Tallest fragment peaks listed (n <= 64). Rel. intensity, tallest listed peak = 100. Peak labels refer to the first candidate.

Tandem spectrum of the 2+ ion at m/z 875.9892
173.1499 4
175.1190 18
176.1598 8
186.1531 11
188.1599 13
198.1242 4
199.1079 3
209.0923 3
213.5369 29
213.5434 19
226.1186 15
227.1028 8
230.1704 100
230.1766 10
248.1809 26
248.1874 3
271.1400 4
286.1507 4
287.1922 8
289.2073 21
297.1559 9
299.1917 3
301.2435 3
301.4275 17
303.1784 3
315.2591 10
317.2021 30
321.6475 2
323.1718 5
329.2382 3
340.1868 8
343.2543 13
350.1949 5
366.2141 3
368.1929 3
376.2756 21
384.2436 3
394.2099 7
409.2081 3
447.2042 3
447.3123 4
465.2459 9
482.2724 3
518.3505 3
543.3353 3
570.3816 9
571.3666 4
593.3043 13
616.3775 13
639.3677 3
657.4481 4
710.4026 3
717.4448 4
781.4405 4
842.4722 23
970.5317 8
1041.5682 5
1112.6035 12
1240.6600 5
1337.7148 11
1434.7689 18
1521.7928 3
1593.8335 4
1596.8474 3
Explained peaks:
- 175.12: y1
- 230.17: cleaved tag
- 271.14: int(QAA)
- 286.15: y2-NH3
- 289.21: a1
- 297.16: int(PQA)
- 303.18: y2
- 317.20: b1
- 323.17: int(PPQ)
- 340.19: int(PEL)
- 368.19: int(PQAA)
- 394.21: int(PPQA)
- 465.25: int(PPQAA)
- 593.30: int(PPQAAQ)
- 616.38: y5
- 639.37: b4
- 710.40: b5
- 781.44: b6
- 842.47: y7
- 970.53: y8
- 1041.57: y9
- 1112.60: y10
- 1240.66: y11
- 1337.71: y12
- 1434.77: y13
Plausible peptides:
1) (tmt)-SPPQAAQPELSLQR: 99%
Molecular formula: C73[13C]4H128N21[15N]O24
Precursor mass error: +3.5 ppm
Matched intensity: 54%
Source protein: Receptor-type tyrosine-protein phosphatase-like N (Ptprn, Q60673)
Order not fixed by the main ion series: P8-E9, L10-L12

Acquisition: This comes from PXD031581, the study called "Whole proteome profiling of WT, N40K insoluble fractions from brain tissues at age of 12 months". Organism of origin: Mus musculus. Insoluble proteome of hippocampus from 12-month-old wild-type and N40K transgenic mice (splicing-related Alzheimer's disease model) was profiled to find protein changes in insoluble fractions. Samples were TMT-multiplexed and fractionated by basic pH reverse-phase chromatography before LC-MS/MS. Sample details: run type: fraction series; material: hippocampus; time: 12 months of age; extract: RIPA-insoluble fraction (8 M urea, 2% SDS); tmt mix: wild type and N40K transgenic; fraction: 33. The digesting enzyme was trypsin. Instrument used: Q Exactive HF. Fragmentation used: HCD.